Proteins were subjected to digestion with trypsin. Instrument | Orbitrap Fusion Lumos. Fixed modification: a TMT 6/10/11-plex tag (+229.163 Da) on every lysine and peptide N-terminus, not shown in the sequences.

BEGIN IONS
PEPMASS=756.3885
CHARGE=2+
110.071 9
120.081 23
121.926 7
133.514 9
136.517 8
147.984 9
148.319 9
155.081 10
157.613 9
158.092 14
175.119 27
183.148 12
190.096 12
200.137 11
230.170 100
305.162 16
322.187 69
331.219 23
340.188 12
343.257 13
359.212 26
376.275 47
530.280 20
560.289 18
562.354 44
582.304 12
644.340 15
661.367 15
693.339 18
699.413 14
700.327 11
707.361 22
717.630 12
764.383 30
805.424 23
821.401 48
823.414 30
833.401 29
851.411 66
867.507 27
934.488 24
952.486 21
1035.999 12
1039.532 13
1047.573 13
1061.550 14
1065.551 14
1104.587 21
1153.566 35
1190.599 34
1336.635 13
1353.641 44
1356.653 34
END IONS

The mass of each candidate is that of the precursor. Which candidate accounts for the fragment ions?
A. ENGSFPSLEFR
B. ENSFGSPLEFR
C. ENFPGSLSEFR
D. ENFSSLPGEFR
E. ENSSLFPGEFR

B - ENSFGSPLEFR. Counting the matched b and y ions gives 9 for A, 14 for B, 7 for C, 9 for D and 9 for E.

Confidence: 99%
Ion assignments: 175.119 y1+ | 322.187 y2+ | 661.367 y5+ | 805.424 y7+ | 952.486 y8+ | 1039.532 y9+ | 1153.566 y10+ | 359.212 b1+ | 560.289 b3+ | 707.361 b4+ | 764.383 b5+ | 851.411 b6+ | 1061.550 b8+ | 1190.599 b9+ | 158.092 y1-NH3+ | 305.162 y2-NH3+ | 644.340 y5-NH3+ | 934.488 y8-H2O+ | 833.401 b6-H2O+ | 331.219 a1+ | 823.414 a6+ | 340.188 internal PLE | 120.081 imm. F | 230.170 tag ion